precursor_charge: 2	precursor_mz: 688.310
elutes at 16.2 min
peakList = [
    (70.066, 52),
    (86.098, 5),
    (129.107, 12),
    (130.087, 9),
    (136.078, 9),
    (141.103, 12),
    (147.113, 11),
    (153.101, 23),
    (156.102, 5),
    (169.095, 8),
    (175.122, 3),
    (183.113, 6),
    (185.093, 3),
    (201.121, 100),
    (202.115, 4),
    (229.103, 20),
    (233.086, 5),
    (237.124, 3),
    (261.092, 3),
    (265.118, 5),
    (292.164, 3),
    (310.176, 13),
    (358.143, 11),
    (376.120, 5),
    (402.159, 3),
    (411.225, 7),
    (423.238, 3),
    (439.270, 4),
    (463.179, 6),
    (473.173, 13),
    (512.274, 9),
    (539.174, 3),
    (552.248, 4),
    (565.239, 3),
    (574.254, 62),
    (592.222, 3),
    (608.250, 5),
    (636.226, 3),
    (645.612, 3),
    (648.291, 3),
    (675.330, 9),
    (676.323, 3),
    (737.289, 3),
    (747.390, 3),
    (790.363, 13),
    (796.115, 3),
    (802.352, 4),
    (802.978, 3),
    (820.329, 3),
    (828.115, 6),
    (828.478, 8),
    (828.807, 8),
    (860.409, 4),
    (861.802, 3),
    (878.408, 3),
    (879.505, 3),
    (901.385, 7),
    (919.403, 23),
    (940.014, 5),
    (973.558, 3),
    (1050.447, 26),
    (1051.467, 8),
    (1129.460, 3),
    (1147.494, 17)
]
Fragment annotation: 201.121 a2; 574.254 y9^2+; 70.066 imm(P); 1050.447 y8; 919.403 y7; 229.103 int(PM); 1147.494 y9; 790.363 y6; 473.173 int(PMED); 310.176 y2; 358.143 int(PME); 147.113 y1; 512.274 y4; 130.087 y1-NH3; 675.330 y5; 136.078 imm(Y); 1051.467 y8 iso1; 411.225 y3; 901.385 y7-H2O; 265.118 int(YT); 376.120 int(MED); 86.098 imm(L/I); 539.174 int(MEDY); 636.226 int(PMEDY); 292.164 y2-H2O; 237.124 int(YT-CO); 676.323 y5 iso1; 261.092 int(ME); 737.289 int(PMEDYT)
Best match: DIPMEDYTTYK, probability 99%
Modified residues: none
Molecular formula: C61H90N12O22S
Monoisotopic mass: 1374.6013 Da
Explained intensity: 72%
Backbone bonds with an ion: 9 of 10
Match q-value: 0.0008
Protein: Stabilizer of axonemal microtubules 1 isoform X1 (725523, A0A7M7H2L2)
Residues: 204-214
Protein's organism: Apis mellifera
Observed mass: 1374.605 Da
Specificity: one end was not made by the enzyme
Order taken from the database: D1-I2

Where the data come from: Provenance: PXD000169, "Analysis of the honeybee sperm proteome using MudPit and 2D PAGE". Sample source (organism): Apis mellifera. Conditions of this sample: material: sperm; time: adult male, 2-3 weeks after emergence; method: MudPIT, strong cation exchange then C18, Agilent QTOF. Digest: trypsin.